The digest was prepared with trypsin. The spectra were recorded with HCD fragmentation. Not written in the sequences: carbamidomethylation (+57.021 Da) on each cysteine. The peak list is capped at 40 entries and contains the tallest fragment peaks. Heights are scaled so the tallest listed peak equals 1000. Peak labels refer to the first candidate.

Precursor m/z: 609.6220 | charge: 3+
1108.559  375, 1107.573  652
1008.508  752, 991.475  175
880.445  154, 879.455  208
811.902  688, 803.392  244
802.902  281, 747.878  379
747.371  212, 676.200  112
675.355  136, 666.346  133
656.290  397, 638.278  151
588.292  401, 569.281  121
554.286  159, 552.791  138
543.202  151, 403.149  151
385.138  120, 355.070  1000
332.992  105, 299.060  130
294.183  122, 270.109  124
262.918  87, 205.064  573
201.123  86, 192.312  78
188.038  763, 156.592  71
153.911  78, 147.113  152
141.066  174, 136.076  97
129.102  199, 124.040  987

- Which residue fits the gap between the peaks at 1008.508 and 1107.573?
  The residue matching the gap of 99.065 is valine (V), residue mass 99.068.

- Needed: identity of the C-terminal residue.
  Lysine, symbol K.

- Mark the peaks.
  147.113 is y1 +K, 294.183 is y2 +F, 879.455 is y7, 1008.508 is y8 +E, 1107.573 is y9 +V, 554.286 is y9 2+, 675.355 is y11 2+ +EI, 747.371 is y13 2+ +GS, 811.902 is y14 2+ +E, 205.064 is b2 +GM[+15.9949], 129.102 is y1-H2O, 991.475 is y8-NH3, 666.346 is y11-H2O 2+, 802.902 is y14-H2O 2+, 803.392 is y14-NH3 2+, 141.066 is b2-CH4SO, 270.109 is b3-CH4SO, 543.202 is b6-CH4SO, 656.290 is b7-CH4SO, 588.292 is prec-CH4SO 3+, 403.149 is int EGSE, 747.878 is y13 2+ 13C

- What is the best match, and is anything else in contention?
  GM[+15.9949]EGSEIVEEDVNKFK [0.99]

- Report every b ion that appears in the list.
  b2.